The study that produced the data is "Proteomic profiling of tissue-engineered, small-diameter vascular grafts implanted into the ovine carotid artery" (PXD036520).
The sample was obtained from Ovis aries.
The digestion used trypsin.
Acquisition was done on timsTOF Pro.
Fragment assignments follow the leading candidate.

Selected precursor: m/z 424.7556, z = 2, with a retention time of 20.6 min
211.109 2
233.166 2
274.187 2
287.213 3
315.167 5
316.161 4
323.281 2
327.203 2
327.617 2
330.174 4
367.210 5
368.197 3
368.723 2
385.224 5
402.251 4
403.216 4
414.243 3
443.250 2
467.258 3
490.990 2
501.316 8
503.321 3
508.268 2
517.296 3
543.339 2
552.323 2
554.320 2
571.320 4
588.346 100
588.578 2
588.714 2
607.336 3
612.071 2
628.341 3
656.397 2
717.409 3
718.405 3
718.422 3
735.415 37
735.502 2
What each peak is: 274.187 y2+ +VR | 402.251 y3+ +Q | 501.316 y4+ +V | 588.346 y5+ +S | 735.415 y6+ +F | 385.224 y3-NH3+ | 571.320 y5-NH3+ | 717.409 y6-H2O+ | 233.166 a2+ | 315.167 int. SVQ | 327.203 int. VQV
Likeliest peptide: IFSVQVR
Confidence: 99%
Lower-ranked matches: -
Mods: none
Elemental formula: C39H65N11O10
Theoretical neutral mass: 847.4916 Da
Mass error: +6.0 ppm
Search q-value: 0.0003
Observed mass: 847.497 Da